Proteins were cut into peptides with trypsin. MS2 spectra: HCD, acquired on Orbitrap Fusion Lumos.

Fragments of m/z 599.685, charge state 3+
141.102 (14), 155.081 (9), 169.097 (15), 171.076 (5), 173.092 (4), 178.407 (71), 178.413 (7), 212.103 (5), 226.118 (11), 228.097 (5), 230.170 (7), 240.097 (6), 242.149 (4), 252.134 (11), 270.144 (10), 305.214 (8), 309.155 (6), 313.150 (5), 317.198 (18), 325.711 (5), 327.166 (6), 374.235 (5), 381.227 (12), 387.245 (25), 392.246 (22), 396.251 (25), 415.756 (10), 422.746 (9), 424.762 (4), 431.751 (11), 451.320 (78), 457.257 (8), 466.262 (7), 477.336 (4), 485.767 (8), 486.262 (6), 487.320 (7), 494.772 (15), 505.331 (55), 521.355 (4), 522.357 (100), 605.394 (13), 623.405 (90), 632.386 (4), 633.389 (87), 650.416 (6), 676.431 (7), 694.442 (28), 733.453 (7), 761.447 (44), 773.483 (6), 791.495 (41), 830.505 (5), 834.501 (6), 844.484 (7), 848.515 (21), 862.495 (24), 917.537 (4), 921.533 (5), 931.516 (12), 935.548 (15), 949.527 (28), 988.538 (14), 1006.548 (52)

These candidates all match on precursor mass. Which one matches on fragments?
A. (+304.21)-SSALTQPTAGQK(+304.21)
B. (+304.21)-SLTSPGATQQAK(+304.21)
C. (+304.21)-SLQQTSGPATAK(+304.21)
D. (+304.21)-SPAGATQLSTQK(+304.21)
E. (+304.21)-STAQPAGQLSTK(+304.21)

Answer: C, (+304.21)-SLQQTSGPATAK(+304.21). The matched b and y ions number 2 for A, 6 for B, 16 for C, 2 for D and 2 for E.

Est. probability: 99%
Ions assigned: 451.320 is y1, 522.357 is y2, 623.405 is y3, 694.442 is y4, 791.495 is y5, 396.251 is y5(2+), 848.515 is y6, 424.762 is y6(2+), 935.548 is y7, 392.246 is b1, 505.331 is b2, 633.389 is b3, 761.447 is b4, 862.495 is b5, 949.527 is b6, 1006.548 is b7, 676.431 is y4-H2O, 773.483 is y5-H2O, 387.245 is y5-H2O(2+), 830.505 is y6-H2O, 415.756 is y6-H2O(2+), 917.537 is y7-H2O, 487.320 is b2-H2O, 844.484 is b5-H2O, 931.516 is b6-H2O, 988.538 is b7-H2O, 477.336 is a2, 605.394 is a3, 733.453 is a4, 834.501 is a5, 921.533 is a6, 141.102 is int. PA-CO, 155.081 is int. GP, 169.097 is int. PA, 173.092 is int. AT, 226.118 is int. GPA, 242.149 is int. LQ, 252.134 is int. PAT-H2O, 270.144 is int. PAT, 313.150 is int. SGPA, 327.166 is int. GPAT, 305.214 is cleaved tag